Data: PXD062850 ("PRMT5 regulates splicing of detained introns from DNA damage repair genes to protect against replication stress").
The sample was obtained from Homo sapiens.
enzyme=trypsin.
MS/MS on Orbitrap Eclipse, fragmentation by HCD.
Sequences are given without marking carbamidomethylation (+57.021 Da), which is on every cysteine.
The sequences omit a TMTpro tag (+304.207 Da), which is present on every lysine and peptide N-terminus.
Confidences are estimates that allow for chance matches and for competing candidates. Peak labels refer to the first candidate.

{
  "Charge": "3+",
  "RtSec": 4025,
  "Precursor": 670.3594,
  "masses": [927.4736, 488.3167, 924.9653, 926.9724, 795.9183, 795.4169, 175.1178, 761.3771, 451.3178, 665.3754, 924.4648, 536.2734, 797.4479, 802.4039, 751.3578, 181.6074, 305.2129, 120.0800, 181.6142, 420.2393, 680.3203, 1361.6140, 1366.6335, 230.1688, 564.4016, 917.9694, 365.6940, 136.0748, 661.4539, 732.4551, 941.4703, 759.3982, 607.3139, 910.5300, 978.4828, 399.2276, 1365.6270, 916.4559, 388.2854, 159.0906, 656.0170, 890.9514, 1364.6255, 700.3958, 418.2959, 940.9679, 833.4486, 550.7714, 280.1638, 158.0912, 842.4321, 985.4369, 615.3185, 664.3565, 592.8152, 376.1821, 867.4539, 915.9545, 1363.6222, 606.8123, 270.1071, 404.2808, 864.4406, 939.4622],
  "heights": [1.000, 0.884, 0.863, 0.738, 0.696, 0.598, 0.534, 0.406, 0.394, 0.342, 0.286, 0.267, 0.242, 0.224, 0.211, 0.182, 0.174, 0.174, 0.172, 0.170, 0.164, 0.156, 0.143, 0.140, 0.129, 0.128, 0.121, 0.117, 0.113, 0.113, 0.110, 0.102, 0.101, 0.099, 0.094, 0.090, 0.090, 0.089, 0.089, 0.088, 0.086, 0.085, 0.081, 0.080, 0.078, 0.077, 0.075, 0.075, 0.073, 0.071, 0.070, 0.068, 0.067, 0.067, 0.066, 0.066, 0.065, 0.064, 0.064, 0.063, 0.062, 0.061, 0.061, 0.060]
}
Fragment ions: none
ID: unassigned
Precursor neutral mass: 2008.056 Da